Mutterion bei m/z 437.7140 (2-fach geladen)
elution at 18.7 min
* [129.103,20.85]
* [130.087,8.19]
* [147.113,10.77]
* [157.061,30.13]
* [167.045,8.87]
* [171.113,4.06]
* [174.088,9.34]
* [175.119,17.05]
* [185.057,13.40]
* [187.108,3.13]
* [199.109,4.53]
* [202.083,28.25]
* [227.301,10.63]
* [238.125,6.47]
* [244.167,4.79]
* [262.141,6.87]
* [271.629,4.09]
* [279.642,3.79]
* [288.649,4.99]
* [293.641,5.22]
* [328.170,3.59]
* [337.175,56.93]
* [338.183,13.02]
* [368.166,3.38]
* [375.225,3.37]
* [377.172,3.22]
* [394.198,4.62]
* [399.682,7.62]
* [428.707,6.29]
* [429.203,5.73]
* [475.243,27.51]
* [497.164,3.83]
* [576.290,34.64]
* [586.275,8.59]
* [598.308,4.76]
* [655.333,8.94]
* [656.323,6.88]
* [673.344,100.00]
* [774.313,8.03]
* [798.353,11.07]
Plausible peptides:
- SNPTHYR - 0.99
Chemical formula: C37H55N13O12 | Mass error: +4.7 ppm | Bond coverage: 6 of 6 | Precursor neutral mass: 873.413 Da
Assignments: 175.119 y1; 338.183 y2; 475.243 y3; 576.290 y4; 288.649 y4 2+; 673.344 y5; 337.175 y5 2+; 394.198 y6 2+; 202.083 b2; 279.642 y4-H2O 2+; 655.333 y5-H2O; 656.323 y5-NH3; 328.170 y5-H2O 2+; 185.057 b2-NH3; 174.088 a2; 428.707 prec-H2O 2+; 429.203 prec-NH3 2+; 171.113 internal PT-CO; 199.109 internal PT

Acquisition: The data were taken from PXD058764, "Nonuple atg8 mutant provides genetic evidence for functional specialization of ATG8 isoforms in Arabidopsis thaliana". Biological source: Arabidopsis thaliana. Sample conditions: strain: Col-0; material: seedlings, 7-day-old; extract: streptavidin pull-down of biotinylated proteins, on-bead trypsin digest. Enzymatic digestion was performed using trypsin. Fragmentation: HCD; instrument: Orbitrap Exploris 480.